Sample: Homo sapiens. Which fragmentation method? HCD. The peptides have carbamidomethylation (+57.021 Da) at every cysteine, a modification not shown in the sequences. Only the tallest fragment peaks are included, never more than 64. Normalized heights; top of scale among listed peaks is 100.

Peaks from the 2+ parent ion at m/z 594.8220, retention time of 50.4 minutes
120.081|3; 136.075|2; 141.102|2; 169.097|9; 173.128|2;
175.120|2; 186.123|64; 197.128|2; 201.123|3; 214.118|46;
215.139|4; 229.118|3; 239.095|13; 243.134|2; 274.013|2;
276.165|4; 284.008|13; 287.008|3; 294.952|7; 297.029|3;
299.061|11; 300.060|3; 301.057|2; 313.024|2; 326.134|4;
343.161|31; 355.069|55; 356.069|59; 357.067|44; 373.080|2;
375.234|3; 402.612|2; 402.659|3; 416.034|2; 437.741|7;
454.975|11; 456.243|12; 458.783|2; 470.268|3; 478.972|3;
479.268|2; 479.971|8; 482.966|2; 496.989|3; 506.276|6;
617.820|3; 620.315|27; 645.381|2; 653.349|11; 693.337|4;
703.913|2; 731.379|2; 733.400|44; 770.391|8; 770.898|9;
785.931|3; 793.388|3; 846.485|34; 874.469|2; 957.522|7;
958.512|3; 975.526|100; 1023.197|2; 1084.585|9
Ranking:
#1 NVQ[Deamidated]ILNMVTR | 0.99
Modifications: deamidation on Q3 | Chemical formula: C50H89N15O16S | Error: -3.2 ppm | Backbone bonds with an ion: 8 of 9
What each peak is: {"175.120": "y1", "276.165": "y2", "375.234": "y3", "506.276": "y4", "620.315": "y5", "733.400": "y6", "846.485": "y7", "975.526": "y8", "214.118": "b2", "343.161": "b3", "456.243": "b4", "957.522": "y8-H2O", "326.134": "b3-NH3", "186.123": "a2", "173.128": "VT-CO internal", "201.123": "VT internal", "215.139": "Q[Deamidated]I-CO internal", "229.118": "VQ[Deamidated] internal", "243.134": "Q[Deamidated]I internal"}